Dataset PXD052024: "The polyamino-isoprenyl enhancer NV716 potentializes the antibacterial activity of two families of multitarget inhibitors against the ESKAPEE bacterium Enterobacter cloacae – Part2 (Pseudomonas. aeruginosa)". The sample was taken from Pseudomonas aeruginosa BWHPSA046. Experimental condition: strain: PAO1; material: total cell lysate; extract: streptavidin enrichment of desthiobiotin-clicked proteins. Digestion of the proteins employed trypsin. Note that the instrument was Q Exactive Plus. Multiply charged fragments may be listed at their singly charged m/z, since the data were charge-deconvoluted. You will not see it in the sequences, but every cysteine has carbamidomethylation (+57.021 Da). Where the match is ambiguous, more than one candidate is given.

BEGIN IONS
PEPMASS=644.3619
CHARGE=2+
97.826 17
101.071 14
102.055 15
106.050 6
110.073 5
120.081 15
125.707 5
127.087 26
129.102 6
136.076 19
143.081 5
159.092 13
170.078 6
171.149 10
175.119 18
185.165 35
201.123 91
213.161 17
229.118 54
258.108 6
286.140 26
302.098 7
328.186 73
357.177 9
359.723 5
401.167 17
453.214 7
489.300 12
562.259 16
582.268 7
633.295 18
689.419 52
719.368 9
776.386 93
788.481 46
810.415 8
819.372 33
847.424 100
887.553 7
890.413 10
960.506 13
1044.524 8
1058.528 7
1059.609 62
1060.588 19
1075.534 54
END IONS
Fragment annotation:
y4 489.300
y6 +SL 689.419
y7 +V 788.481
y8 +V 887.553
y10 +GD 1059.609
b2 +VE 229.118
b3 +G 286.140
b4 +D 401.167
y1-H2O 129.102
a2 201.123
int(EGD) 302.098
imm(Q) 101.071
imm(E) 102.055
Possible sequences:
- VEGDVVSLQTLK (99%)
Modifications: none | Chemical formula: C56H98N14O20 | Calculated monoisotopic mass: 1286.7082 Da | Error: +0.8 ppm | Intensity explained: 37% | Backbone bonds with an ion: 6 of 11 | Source protein: Large ribosomal subunit protein uL15 (rplO, Q9HWF4) | Residues: 85-96 | Organism: Pseudomonas aeruginosa | Precursor neutral mass: 1286.709 Da